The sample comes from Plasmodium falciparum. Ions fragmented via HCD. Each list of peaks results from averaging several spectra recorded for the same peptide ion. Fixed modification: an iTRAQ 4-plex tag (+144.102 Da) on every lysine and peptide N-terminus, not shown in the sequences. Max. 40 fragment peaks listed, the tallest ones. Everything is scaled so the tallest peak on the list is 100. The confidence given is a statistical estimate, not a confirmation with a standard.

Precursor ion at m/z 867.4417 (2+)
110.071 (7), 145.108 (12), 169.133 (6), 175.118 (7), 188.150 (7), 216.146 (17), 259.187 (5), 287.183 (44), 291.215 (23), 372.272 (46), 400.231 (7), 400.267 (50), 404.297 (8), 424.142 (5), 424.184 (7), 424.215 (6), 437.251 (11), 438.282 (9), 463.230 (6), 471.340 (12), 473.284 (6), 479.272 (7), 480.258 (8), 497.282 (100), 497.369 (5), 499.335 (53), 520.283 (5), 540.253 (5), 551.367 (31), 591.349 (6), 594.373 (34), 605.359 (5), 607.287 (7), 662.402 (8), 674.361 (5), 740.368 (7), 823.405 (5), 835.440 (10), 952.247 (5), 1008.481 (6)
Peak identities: 175.118 y1, 400.231 y4, 497.282 y5, 740.368 y7, 216.146 b1, 287.183 b2, 400.267 b3, 499.335 b4, 662.402 b5, 480.258 y5-NH3, 823.405 y8-CH4SO, 1008.481 y10-CH4SO, 188.150 a1, 259.187 a2, 372.272 a3, 471.340 a4, 835.440 prec-CH4SO++, 145.108 cleaved tag
Proposed peptide: AALVYGQM(+15.99)NEPPGAR
How sure: secure
Not ruled out: none found
Modified residues: oxidation on M8
Molecular formula: C72[13C]3H120N21[15N]O23S
Bond coverage: 9 of 14
Stretches of unproven order: G6-M8, N9-E10, P12-A14